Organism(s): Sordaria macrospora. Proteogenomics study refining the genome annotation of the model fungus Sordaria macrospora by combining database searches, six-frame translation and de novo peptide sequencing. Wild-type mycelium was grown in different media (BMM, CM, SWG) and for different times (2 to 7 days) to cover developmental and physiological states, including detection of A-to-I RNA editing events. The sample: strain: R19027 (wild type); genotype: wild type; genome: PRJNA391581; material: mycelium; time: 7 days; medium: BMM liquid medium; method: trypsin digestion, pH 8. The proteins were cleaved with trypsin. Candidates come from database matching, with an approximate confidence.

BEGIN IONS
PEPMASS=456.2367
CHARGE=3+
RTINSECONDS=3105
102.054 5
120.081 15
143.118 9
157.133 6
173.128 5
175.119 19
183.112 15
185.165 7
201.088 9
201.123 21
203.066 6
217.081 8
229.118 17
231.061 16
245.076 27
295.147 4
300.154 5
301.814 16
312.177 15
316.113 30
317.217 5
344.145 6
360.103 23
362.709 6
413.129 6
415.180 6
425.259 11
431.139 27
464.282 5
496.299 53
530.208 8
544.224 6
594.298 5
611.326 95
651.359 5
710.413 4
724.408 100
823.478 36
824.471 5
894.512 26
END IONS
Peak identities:
102.054  immonium E
175.119  y1
201.088  int EA
201.123  a2
203.066  int DD-CO
217.081  int DE-CO
229.118  b2
231.061  int DD
245.076  int DE
295.147  y2-NH3
300.154  int EAV
312.177  y2
316.113  int DEA
344.145  b3
360.103  int DDE
362.709  y6++
415.180  int DEAV
425.259  y3
431.139  int DDEA
496.299  y4
544.224  b5
594.298  y5-NH3
611.326  y5
724.408  y6
823.478  y7
894.512  y8
Best match: LDDEAVIDALHR
ID confidence: 99%
Formula: C58H95N17O21; Precursor mass error: -0.4 ppm; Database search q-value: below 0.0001; Residues the ladder does not order: L1-D2